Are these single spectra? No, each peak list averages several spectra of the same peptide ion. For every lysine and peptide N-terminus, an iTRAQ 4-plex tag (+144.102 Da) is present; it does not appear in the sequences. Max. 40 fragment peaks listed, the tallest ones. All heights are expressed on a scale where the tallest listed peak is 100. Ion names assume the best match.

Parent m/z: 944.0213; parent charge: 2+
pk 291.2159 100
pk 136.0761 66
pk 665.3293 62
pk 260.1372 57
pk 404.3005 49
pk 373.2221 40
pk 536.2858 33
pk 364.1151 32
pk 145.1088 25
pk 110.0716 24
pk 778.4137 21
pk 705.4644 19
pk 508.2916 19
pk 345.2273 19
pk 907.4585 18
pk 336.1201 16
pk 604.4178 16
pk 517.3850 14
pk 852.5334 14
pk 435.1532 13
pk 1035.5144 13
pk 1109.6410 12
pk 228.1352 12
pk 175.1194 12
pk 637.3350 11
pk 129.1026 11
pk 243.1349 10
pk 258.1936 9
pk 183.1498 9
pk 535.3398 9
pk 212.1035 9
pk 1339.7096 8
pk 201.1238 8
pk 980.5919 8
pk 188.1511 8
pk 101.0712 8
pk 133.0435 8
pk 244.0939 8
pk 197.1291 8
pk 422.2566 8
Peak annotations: imm. Q at 101.0712; imm. Y at 136.0761; intact tag at 145.1088; internal SI at 201.1238; internal EL at 243.1349; b1 at 260.1372; y1 at 291.2159; a2 at 345.2273; b2 at 373.2221; y2 at 404.3005; a3 at 508.2916; y3 at 517.3850; b3 at 536.2858; y4 at 604.4178; a4 at 637.3350; b4 at 665.3293; y5 at 705.4644; b5 at 778.4137; y6 at 852.5334; b6 at 907.4585; y7 at 980.5919; b7 at 1035.5144; y8 at 1109.6410
Putative IDs:
- DIYELEQFTSIIK, 99%
Modified residues: only the fixed ones; Calculated mass: 1886.0281 Da; Residues whose order the peaks leave open: none

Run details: Organism(s): Plasmodium falciparum. Fragmentation = HCD.